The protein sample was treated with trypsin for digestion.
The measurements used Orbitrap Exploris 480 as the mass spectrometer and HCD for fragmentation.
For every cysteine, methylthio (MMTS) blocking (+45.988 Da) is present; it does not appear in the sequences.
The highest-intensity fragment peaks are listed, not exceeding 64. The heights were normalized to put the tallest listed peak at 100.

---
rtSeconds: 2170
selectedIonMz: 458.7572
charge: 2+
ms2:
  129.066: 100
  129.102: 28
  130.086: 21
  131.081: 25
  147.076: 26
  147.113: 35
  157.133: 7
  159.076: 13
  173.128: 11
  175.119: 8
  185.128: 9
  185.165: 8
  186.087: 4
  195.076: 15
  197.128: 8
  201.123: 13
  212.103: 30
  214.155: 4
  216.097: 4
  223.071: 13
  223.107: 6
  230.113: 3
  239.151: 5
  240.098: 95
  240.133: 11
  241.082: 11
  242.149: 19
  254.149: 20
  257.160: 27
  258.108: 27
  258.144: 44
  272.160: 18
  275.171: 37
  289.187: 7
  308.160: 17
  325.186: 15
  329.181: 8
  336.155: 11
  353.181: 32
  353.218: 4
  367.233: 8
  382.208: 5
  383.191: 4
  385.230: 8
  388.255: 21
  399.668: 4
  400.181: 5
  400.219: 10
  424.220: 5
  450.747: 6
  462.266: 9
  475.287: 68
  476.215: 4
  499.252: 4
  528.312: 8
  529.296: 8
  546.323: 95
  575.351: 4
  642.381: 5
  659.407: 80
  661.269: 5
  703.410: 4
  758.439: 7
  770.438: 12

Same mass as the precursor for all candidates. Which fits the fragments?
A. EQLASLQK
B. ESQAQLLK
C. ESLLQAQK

Selected: A, EQLASLQK. Matching b and y ions: 7 for A, 1 for B and 2 for C.

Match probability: 0.99
Peak assignments: {"129.102": "y1-H2O", "130.086": "y1-NH3", "131.081": "internal AS-CO", "147.113": "y1", "157.133": "internal LA-CO", "159.076": "internal AS", "173.128": "internal SL-CO", "185.128": "internal LA", "201.123": "internal SL", "214.155": "internal QL-CO", "230.113": "a2", "240.098": "b2-H2O", "241.082": "b2-NH3", "242.149": "internal QL", "254.149": "internal LAS-H2O", "257.160": "y2-H2O", "258.108": "b2", "258.144": "y2-NH3", "272.160": "internal LAS", "275.171": "y2", "329.181": "internal SLQ", "353.181": "b3-H2O", "385.230": "y7-H2O^2+", "388.255": "y3", "400.219": "internal QLAS", "424.220": "b4-H2O", "475.287": "y4", "528.312": "y5-H2O", "529.296": "y5-NH3", "546.323": "y5", "642.381": "y6-NH3", "659.407": "y6", "770.438": "y7-NH3"}